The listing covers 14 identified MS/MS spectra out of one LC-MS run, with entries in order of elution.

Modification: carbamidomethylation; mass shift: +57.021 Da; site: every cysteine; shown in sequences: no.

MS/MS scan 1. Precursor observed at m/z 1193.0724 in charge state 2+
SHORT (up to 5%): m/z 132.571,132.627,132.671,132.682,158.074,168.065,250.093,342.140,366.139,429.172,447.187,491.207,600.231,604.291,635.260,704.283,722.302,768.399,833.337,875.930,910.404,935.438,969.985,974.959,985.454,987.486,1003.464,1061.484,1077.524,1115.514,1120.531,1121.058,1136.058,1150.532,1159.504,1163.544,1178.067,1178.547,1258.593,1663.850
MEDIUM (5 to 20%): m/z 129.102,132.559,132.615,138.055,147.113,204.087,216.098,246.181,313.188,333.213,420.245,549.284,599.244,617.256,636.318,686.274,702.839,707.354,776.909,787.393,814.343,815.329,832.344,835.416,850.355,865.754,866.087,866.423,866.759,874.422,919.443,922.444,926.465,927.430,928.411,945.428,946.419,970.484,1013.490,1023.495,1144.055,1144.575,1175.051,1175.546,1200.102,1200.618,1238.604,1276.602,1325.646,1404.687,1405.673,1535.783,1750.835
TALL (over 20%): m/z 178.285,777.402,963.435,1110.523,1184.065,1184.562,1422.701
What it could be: {"SGSQSSTSQLPSKSTSQASESSVK": 0.99}
Monoisotopic mass: 2384.1303 Da; Residues whose order the peaks leave open: S1-G2
Marked peaks:
- y1-H2O, 129.102
- y1, 147.113
- internal SQ, 216.098
- y2, 246.181
- internal PSK, 313.188
- y3, 333.213
- b4-H2O, 342.140
- y4, 420.245
- b5-H2O, 429.172
- b5, 447.187
- y5, 549.284
- b7-H2O, 617.256
- b7, 635.260
- y6, 636.318
- y14-H2O^2+, 702.839
- b8-H2O, 704.283
- y7, 707.354
- b8, 722.302
- y15^2+, 768.399
- b9-H2O, 832.344
- b9-NH3, 833.337
- y8, 835.416
- b9, 850.355
- b18-H2O^2+, 866.423
- y17^2+, 875.930
- b19-NH3^2+, 910.404
- y9, 922.444
- y18^2+, 926.465
- a10, 935.438
- b10-H2O, 945.428
- b10-NH3, 946.419
- b10, 963.435
- y19^2+, 969.985
- y19^2+ iso1, 970.484
- y20^2+, 1013.490
- y10, 1023.495
- b22-H2O^2+, 1061.484
- y21^2+, 1077.524
- y11, 1110.523
- y22^2+, 1121.058
- prec-H2O^2+, 1184.065
- prec-NH3^2+, 1184.562
- y12, 1238.604
- b13-NH3, 1258.593
- y13, 1325.646
- y14-H2O, 1404.687
- y14-NH3, 1405.673
- y14, 1422.701
- y15, 1535.783
- y16, 1663.850

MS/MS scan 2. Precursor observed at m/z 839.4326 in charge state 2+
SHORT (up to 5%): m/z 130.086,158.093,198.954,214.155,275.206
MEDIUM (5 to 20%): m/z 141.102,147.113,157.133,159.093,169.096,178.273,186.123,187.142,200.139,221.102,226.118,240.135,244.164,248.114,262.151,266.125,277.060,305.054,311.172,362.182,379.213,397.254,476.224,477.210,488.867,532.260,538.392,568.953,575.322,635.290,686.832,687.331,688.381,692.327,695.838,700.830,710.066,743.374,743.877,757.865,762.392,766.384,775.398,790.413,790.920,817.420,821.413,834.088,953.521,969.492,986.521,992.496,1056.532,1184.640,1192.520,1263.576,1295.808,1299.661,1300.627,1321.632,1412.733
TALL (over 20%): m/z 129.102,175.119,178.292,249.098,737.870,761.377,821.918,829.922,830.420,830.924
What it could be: {"QHLDKSLEENSHLK": 0.99}
Monoisotopic mass: 1676.8482 Da; Residues whose order the peaks leave open: L7-S11, H12-L13
Marked peaks:
- y1-H2O, 129.102
- y1-NH3, 130.086
- y1, 147.113
- b2-H2O, 248.114
- b2-NH3, 249.098
- b2, 266.125
- b3-NH3, 362.182
- b3, 379.213
- y3, 397.254
- b4-H2O, 476.224
- b4-NH3, 477.210
- b9-NH3^2+, 532.260
- b6-NH3, 692.327
- b12-H2O^2+, 700.830
- b13-NH3^2+, 757.865
- b13^2+, 766.384
- y13^2+, 775.398
- prec-H2O^2+, 830.420
- prec-NH3^2+, 830.924
- y8, 969.492
- y9, 1056.532
- y10, 1184.640
- b11-H2O, 1263.576
- y11, 1299.661
- y12, 1412.733

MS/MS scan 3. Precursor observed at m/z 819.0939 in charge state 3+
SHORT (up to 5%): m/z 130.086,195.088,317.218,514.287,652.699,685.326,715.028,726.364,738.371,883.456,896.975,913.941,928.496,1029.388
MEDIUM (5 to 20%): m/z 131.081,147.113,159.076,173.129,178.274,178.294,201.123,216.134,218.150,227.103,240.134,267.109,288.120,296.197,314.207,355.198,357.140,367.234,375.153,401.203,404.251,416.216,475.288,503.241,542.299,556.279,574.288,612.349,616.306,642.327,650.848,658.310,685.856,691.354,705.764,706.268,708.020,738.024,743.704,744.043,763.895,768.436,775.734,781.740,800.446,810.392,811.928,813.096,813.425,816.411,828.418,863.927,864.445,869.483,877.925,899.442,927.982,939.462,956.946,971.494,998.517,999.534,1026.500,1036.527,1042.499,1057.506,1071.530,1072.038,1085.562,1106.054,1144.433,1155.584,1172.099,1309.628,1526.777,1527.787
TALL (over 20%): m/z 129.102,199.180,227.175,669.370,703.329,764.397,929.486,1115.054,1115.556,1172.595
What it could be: {"LLSAESKAEPEKSSETVGHASVAK": 0.99}
Monoisotopic mass: 2454.2602 Da; Residues whose order the peaks leave open: A4-E5, P10-E11
Marked peaks:
- y1-H2O, 129.102
- y1-NH3, 130.086
- internal SA-CO, 131.081
- y1, 147.113
- internal SA, 159.076
- internal GH, 195.088
- a2, 199.180
- y2-NH3, 201.123
- internal SK, 216.134
- y2, 218.150
- internal EP, 227.103
- b2, 227.175
- internal SAE, 288.120
- b3-H2O, 296.197
- b3, 314.207
- y3, 317.218
- internal PEK, 355.198
- b4-H2O, 367.234
- internal SAES, 375.153
- internal LSAE, 401.203
- y4, 404.251
- internal AESK, 416.216
- y5, 475.288
- b5, 514.287
- y6, 612.349
- y13-NH3^2+, 642.327
- y13^2+, 650.848
- y7, 669.370
- b13^2+, 685.856
- y22^3+, 743.704
- y22^3+ iso1, 744.043
- y15^2+, 763.895
- y15^2+ iso1, 764.397
- y8, 768.436
- b8, 800.446
- prec-H2O^3+, 813.096
- prec-NH3^3+, 813.425
- y16^2+, 828.418
- y17^2+, 863.927
- y9, 869.483
- b18-NH3^2+, 913.941
- y18^2+, 927.982
- b9, 929.486
- y19^2+, 971.494
- y10, 998.517
- b20^2+, 1026.500
- y21^2+, 1071.530
- y21^2+ iso1, 1072.038
- y11, 1085.562
- y22-H2O^2+, 1106.054
- y22^2+, 1115.054
- y22^2+ iso1, 1115.556
- b11, 1155.584
- y12, 1172.595
- y15, 1526.777
- y15 iso1, 1527.787

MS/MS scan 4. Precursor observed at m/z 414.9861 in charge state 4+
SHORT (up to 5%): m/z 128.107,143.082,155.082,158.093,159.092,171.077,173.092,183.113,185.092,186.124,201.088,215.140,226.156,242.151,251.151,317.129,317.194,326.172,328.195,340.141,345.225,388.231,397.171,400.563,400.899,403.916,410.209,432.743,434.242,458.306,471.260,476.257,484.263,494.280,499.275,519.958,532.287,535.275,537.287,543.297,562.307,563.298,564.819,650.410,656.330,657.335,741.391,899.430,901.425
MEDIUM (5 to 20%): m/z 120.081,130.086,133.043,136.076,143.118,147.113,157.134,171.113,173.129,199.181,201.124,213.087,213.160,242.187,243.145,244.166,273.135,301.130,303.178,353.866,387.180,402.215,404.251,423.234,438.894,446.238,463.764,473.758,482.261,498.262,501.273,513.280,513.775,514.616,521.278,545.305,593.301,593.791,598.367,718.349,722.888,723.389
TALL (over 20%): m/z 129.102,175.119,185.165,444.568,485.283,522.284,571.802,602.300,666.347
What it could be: {"VIIKCPTSGRLEQR": 0.99}
Monoisotopic mass: 1655.9141 Da; Residues whose order the peaks leave open: S8-R10, L11-E12
Marked peaks:
- immonium C(cam), 133.043
- y1-NH3, 158.093
- y1, 175.119
- a2, 185.165
- b2, 213.160
- internal IK, 242.187
- y2, 303.178
- internal IKC, 402.215
- y7^2+, 423.234
- y11^3+, 444.568
- y8^2+, 473.758
- y12^3+, 482.261
- y9-H2O^2+, 513.280
- y9-NH3^2+, 513.775
- y13^3+, 519.958
- y9^2+, 522.284
- y4, 545.305
- y10-NH3^2+, 593.791
- y10^2+, 602.300
- y11-H2O^2+, 657.335
- y11^2+, 666.347
- y12^2+, 722.888
- y12^2+ iso1, 723.389

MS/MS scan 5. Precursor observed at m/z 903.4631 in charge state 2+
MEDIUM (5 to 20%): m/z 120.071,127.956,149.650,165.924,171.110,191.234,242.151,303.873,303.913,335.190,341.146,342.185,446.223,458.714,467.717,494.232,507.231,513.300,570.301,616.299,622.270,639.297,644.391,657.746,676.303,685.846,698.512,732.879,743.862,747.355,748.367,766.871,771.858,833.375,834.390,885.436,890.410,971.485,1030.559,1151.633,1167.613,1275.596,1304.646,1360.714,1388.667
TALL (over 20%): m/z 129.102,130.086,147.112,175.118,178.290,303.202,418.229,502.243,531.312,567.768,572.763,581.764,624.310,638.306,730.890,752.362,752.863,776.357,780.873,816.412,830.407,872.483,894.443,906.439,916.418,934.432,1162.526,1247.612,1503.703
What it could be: {"VMDRHHGTPMLLDGVK": 0.99}
Monoisotopic mass: 1804.9076 Da; Residues whose order the peaks leave open: V1-D3, P9-M10
Marked peaks:
- y1-H2O, 129.102
- y1-NH3, 130.086
- y1, 147.112
- y3, 303.202
- internal PML, 342.185
- y4, 418.229
- b8-H2O^2+, 458.714
- b8^2+, 467.717
- b4, 502.243
- b9-H2O^2+, 507.231
- y5-H2O, 513.300
- y5, 531.312
- b10-H2O^2+, 572.763
- b10^2+, 581.764
- b5-NH3, 622.270
- b11^2+, 638.306
- b5, 639.297
- y6, 644.391
- b12-H2O^2+, 685.846
- y13^2+, 730.890
- a6, 748.367
- b13^2+, 752.362
- b13^2+ iso1, 752.863
- b14-H2O^2+, 771.858
- b6, 776.357
- b14^2+, 780.873
- b15^2+, 830.407
- b7, 833.375
- y8, 872.483
- prec-H2O^2+, 894.443
- a8, 906.439
- b8-H2O, 916.418
- b8, 934.432
- y10, 1030.559
- b10, 1162.526
- y11, 1167.613
- a11, 1247.612
- b11, 1275.596
- b13, 1503.703

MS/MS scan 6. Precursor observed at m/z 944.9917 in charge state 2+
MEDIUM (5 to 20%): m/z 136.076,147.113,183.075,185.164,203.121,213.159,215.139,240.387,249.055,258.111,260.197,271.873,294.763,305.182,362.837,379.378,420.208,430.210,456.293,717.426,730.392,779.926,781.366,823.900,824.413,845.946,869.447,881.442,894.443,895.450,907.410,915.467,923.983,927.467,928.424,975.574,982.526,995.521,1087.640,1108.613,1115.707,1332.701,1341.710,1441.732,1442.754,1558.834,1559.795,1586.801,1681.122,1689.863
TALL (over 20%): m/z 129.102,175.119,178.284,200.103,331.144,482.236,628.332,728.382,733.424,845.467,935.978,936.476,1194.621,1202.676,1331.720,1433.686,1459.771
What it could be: {"AQMVQEDLEKTRAELK": 0.99}
Monoisotopic mass: 1887.9724 Da; Residues whose order the peaks leave open: A1-Q2, L8-K10, T11-E14
Marked peaks:
- y1-H2O, 129.102
- y1, 147.113
- b2-NH3, 183.075
- b2, 200.103
- y2, 260.197
- b3, 331.144
- b4, 430.210
- y6, 717.426
- y12^2+, 730.392
- y13^2+, 779.926
- prec-NH3^2+, 936.476
- y9, 1087.640
- y10, 1202.676
- y11, 1331.720
- y12-NH3, 1442.754
- y12, 1459.771
- y13, 1558.834

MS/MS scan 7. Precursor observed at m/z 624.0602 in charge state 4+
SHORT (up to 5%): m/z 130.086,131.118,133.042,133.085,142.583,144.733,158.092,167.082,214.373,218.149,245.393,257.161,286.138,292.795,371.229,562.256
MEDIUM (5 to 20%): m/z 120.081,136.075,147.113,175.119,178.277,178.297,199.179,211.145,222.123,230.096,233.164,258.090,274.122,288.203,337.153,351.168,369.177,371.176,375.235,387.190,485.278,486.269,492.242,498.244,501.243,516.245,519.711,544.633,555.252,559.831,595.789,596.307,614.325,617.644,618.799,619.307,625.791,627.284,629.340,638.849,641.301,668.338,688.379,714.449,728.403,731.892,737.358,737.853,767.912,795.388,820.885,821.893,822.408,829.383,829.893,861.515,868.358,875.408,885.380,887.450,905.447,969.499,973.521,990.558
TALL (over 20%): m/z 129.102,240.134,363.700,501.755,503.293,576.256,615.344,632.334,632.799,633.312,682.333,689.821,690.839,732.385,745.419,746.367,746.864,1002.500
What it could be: {"LPCTCHRPELVQPCLEQSLR": 0.99}
Monoisotopic mass: 2492.2087 Da; Residues whose order the peaks leave open: T4-E9
Marked peaks:
- immonium C(cam), 133.042
- y1-NH3, 158.092
- y1, 175.119
- b2, 211.145
- internal PC-CO, 230.096
- internal PC, 258.090
- internal CL, 274.122
- y2, 288.203
- b3, 371.176
- y3, 375.235
- y4-H2O, 485.278
- y4-NH3, 486.269
- y8^2+, 501.755
- y4, 503.293
- b9^2+, 576.256
- y19^4+, 595.789
- y5-H2O, 614.325
- y5, 632.334
- b10^2+, 632.799
- b11^2+, 682.333
- b12-H2O^2+, 737.358
- b12-NH3^2+, 737.853
- y6, 745.419
- b12^2+, 746.367
- b12^2+ iso1, 746.864
- y7, 905.447
- y8, 1002.500

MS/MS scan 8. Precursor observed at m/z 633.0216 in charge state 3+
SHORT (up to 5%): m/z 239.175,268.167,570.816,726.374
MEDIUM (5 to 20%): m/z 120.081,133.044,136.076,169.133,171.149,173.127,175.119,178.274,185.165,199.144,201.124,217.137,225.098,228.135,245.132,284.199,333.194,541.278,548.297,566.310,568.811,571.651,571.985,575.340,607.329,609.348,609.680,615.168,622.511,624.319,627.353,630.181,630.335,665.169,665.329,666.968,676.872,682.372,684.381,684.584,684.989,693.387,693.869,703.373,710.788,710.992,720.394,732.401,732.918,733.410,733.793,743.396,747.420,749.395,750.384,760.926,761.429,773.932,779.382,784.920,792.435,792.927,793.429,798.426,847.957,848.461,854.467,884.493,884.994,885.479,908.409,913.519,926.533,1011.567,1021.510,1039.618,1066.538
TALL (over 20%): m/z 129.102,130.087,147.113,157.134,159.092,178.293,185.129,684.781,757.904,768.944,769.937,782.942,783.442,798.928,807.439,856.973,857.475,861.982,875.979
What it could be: {"ALVVEMSRPRPLNTWK": 0.99}
Monoisotopic mass: 1896.0404 Da; Residues whose order the peaks leave open: M6-R8, P9-T14
Marked peaks:
- y1-H2O, 129.102
- y1-NH3, 130.087
- y1, 147.113
- a2, 157.134
- immonium W, 159.092
- internal VV-CO, 171.149
- b2, 185.129
- internal VV, 199.144
- internal LN, 228.135
- b3, 284.199
- y2, 333.194
- y14^3+, 571.651
- y14^3+ iso1, 571.985
- y9-H2O^2+, 575.340
- y15^3+, 609.348
- y15^3+ iso1, 609.680
- prec-NH3^3+, 627.353
- y11-H2O^2+, 684.381
- y11^2+, 693.387
- y12-NH3^2+, 749.395
- y12^2+, 757.904
- b14-H2O^2+, 773.932
- b14^2+, 782.942
- b14^2+ iso1, 783.442
- y13-H2O^2+, 798.426
- y13-NH3^2+, 798.928
- y13^2+, 807.439
- y14-H2O^2+, 847.957
- y14-NH3^2+, 848.461
- y14^2+, 856.973
- y14^2+ iso1, 857.475
- b15^2+, 875.979
- y15^2+, 913.519
- y8, 1011.567

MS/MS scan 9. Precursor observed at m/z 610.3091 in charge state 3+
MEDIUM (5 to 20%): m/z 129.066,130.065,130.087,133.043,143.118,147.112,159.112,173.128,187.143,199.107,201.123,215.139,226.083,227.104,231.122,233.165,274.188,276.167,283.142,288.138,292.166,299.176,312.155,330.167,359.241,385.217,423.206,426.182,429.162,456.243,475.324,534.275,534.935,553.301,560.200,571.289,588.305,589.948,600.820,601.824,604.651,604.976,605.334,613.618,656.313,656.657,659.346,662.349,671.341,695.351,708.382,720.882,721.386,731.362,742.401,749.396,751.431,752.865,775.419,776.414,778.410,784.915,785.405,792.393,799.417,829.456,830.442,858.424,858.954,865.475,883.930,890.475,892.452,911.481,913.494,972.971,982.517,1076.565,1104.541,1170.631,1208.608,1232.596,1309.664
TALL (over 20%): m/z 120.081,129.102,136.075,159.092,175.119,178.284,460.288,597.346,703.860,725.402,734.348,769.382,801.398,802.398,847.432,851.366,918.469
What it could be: {"YKMPTDDINFESLKK": 0.99}
Monoisotopic mass: 1827.9077 Da; Residues whose order the peaks leave open: Y1-K2, F10-E11, S12-K14
Marked peaks:
- immonium F, 120.081
- y1-H2O, 129.102
- y1-NH3, 130.087
- immonium Y, 136.075
- y1, 147.112
- b2, 292.166
- internal ESL-H2O, 312.155
- internal ESL, 330.167
- b3, 423.206
- b7^2+, 426.182
- internal PTDD, 429.162
- y4, 475.324
- y12-NH3^2+, 695.351
- y12^2+, 703.860
- y6, 751.431
- y13^2+, 769.382
- b7, 851.366
- y7, 865.475
- y9-NH3, 1076.565
- y10, 1208.608
- y11, 1309.664
Probably mixed in: ARVDEYLAWQHTALR (3+), giving y1 175.119, y3 359.241, y4 460.288, y5 597.346, y6 725.402, b6 734.348, b7 847.432, y7 911.481, b8 918.469, y8 982.517, b9 1104.541, b10 1232.596

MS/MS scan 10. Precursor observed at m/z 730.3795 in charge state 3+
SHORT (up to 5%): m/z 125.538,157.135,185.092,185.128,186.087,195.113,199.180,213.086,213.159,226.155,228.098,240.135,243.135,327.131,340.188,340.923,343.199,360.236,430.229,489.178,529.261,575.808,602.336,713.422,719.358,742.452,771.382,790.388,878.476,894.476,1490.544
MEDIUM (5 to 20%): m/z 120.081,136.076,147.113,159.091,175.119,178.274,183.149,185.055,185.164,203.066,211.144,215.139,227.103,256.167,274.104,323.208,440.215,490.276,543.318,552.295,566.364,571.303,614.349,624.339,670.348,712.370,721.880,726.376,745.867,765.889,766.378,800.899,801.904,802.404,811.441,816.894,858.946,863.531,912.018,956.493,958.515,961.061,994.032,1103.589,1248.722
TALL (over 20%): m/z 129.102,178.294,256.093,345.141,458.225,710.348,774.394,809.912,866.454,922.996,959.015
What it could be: {"DSAALLAPLFSEEEAREGRK": 0.90}
Monoisotopic mass: 2188.1124 Da; Residues whose order the peaks leave open: D1-S2, P8-E17, G18-R19
Marked peaks:
- immonium F, 120.081
- y1-H2O, 129.102
- y1, 147.113
- internal AL-CO, 157.135
- internal PL-CO, 183.149
- b2-H2O, 185.055
- internal AL, 185.128
- b2, 203.066
- internal PL, 211.144
- b3-H2O, 256.093
- internal AAL, 256.167
- b3, 274.104
- b4-H2O, 327.131
- b4, 345.141
- y3, 360.236
- a5, 430.229
- b5-H2O, 440.215
- b5, 458.225
- b6, 571.303
- b7-H2O, 624.339
- y13^2+, 774.394
- y14^2+, 809.912
- y15^2+, 866.454
- y16^2+, 922.996
- y8-H2O, 956.493
- y17^2+, 958.515
- y17^2+ iso1, 959.015
- y18^2+, 994.032
Probably mixed in: VDKTVAPSTCSKPTCPPPELLGGPSVFIFPPKPK (5+), giving b3 343.199, b5 543.318, y5 566.364, b6 614.349

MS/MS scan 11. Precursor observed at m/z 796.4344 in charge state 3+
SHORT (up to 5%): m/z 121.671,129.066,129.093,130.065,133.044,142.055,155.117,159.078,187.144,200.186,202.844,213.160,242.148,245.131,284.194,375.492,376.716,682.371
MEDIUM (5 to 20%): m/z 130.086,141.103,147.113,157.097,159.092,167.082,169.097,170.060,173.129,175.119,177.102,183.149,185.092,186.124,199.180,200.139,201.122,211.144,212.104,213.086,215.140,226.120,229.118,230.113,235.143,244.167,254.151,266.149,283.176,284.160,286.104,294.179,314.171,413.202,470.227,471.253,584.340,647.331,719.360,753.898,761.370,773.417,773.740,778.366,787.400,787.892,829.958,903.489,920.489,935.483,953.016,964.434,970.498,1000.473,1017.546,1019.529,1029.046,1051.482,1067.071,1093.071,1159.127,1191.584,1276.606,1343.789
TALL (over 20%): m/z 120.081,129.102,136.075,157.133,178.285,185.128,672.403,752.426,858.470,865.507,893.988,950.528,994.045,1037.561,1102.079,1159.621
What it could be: {"ALESSIAPIVIFASNRGNCVIR": 0.90}
Monoisotopic mass: 2386.2791 Da; Residues whose order the peaks leave open: A1-L2, P8-I11, F12-I21
Marked peaks:
- immonium F, 120.081
- immonium C(cam), 133.044
- a2, 157.133
- y1, 175.119
- b2, 185.128
- b3, 314.171
- b5-H2O, 470.227
- y11^2+, 647.331
- y15^2+, 858.470
- y16^2+, 893.988
- y17^2+, 950.528
- y18^2+, 994.045
- y19-NH3^2+, 1029.046
- y19^2+, 1037.561
- y20-H2O^2+, 1093.071
- y20^2+, 1102.079

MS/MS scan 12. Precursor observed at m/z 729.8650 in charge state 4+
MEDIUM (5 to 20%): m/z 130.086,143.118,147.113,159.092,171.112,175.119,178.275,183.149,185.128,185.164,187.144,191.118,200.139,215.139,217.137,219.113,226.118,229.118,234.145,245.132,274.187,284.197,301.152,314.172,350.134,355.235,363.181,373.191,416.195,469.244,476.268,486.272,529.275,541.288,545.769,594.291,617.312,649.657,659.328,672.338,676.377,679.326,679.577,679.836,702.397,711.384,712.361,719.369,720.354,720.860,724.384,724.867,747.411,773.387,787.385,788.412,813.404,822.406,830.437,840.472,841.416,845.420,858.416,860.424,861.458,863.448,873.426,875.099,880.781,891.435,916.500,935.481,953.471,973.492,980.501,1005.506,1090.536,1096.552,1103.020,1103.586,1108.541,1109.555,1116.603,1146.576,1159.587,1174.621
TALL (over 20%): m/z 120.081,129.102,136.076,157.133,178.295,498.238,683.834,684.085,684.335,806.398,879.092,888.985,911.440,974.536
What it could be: {"ALPGGGFIEEEKDELLQHFSATNQASK": 0.90}
Monoisotopic mass: 2915.4301 Da; Residues whose order the peaks leave open: A1-L2, G4-E10, E11-D13, E14-Q17, A21-A25
Marked peaks:
- immonium F, 120.081
- y1-H2O, 129.102
- y1-NH3, 130.086
- y1, 147.113
- a2, 157.133
- b2, 185.128
- y2, 234.145
- y5-H2O, 529.275
- y10^2+, 545.769
- b13^2+, 672.338
- y25^4+, 683.834
- y25^4+ iso1, 684.085
- y25^4+ iso2, 684.335
- y7, 719.369
- y8, 806.398
- b16-NH3^2+, 841.416
- y24^3+, 879.092
- y25^3+, 911.440
- y9, 953.471
- y17^2+, 973.492
- y10, 1090.536

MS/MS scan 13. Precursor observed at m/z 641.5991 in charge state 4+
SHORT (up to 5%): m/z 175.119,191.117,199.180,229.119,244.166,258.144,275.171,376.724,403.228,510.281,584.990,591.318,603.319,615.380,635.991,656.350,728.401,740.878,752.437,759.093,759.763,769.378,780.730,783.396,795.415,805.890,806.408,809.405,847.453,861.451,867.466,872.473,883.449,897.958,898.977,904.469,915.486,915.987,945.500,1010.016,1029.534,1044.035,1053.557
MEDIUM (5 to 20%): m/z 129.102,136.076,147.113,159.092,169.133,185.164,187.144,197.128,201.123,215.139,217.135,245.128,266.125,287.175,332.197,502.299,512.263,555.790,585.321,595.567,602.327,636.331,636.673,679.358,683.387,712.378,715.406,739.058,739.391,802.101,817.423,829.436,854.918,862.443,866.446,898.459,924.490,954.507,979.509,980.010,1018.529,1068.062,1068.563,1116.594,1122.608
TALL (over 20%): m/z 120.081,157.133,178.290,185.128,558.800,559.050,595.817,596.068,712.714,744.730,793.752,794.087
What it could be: {"LAFPVEVVRLEEAWGDHLVQQK": 0.99}
Monoisotopic mass: 2562.3595 Da; Residues whose order the peaks leave open: E6-V7, V8-A13
Marked peaks:
- immonium F, 120.081
- y1-H2O, 129.102
- y1, 147.113
- a2, 157.133
- immonium W, 159.092
- internal PV-CO, 169.133
- b2, 185.128
- internal PV, 197.128
- internal VE-CO, 201.123
- internal FP-CO, 217.135
- internal VE, 229.119
- internal FP, 245.128
- y2-NH3, 258.144
- y2, 275.171
- b3, 332.197
- y6^2+, 376.724
- y3, 403.228
- y4, 502.299
- y9^2+, 555.790
- y19^4+, 558.800
- y19^4+ iso1, 559.050
- y20^4+, 595.567
- y20^4+ iso1, 595.817
- y20^4+ iso2, 596.068
- y15^3+, 603.319
- y5, 615.380
- y17^3+, 679.358
- y18^3+, 712.378
- y18^3+ iso1, 712.714
- y19^3+, 744.730
- y6, 752.437
- y20^3+, 793.752
- y20^3+ iso1, 794.087
- y21^3+, 817.423
- y7, 867.466
- b16-NH3^2+, 897.958
- b16-NH3^2+ iso1, 898.459
- y15^2+, 904.469
- y8, 924.490
- y16-NH3^2+, 945.500
- y17-NH3^2+, 1010.016
- y17^2+, 1018.529
- y18^2+, 1068.062
- y18^2+ iso1, 1068.563
- y19^2+, 1116.594

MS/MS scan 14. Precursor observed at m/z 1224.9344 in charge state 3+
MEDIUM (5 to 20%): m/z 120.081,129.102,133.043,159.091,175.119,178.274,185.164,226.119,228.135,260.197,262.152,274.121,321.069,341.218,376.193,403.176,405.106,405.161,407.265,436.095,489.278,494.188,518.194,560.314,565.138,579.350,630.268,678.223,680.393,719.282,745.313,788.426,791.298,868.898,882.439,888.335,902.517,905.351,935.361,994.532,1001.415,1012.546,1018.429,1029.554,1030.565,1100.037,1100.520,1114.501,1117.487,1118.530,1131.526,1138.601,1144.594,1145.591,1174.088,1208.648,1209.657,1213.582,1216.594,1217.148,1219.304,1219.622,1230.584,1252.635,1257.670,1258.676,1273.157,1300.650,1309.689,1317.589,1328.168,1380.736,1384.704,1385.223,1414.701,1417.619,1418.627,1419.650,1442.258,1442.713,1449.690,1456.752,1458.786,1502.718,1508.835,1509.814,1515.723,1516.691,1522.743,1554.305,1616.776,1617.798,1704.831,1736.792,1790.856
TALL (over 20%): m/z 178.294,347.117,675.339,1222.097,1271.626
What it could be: {"ICCDELNLLVPFCNAETDKATTLQWTTAFLK": 0.99}
Monoisotopic mass: 3671.7674 Da; Residues whose order the peaks leave open: I1-C2, C3-E5, P11-F12, C13-D18, A20-T21, T22-L23, Q24-W25, T27-A28, L30-K31
Marked peaks:
- immonium F, 120.081
- y1-H2O, 129.102
- immonium C(cam), 133.043
- immonium W, 159.091
- y2, 260.197
- b2, 274.121
- internal LNL, 341.218
- internal CDE, 405.106
- y3, 407.265
- internal CCD, 436.095
- internal CCDE, 565.138
- y5, 579.350
- b5, 678.223
- y6, 680.393
- internal PFCNAE, 719.282
- b6, 791.298
- b7-NH3, 888.335
- b7, 905.351
- y8, 994.532
- b8-NH3, 1001.415
- b8, 1018.429
- y19^2+, 1100.037
- b9-NH3, 1114.501
- b9, 1131.526
- y10, 1208.648
- y10 iso1, 1209.657
- b10-NH3, 1213.582
- y21^2+, 1222.097
- b10, 1230.584
- y22^2+, 1271.626
- y23^2+, 1328.168
- y12, 1380.736
- y24^2+, 1384.704
- y13, 1508.835
- y27-NH3^2+, 1554.305

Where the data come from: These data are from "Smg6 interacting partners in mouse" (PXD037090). This sample is of Mus musculus origin. Sample details: material: chromatoid body from testis; genotype: Smg6 germ-cell conditional knockout (Ngn3-Cre); extract: DDX4 immunoprecipitation (chromatoid body isolation). Peptides were produced with trypsin as the protease. Instrument: LTQ Orbitrap Elite, HCD.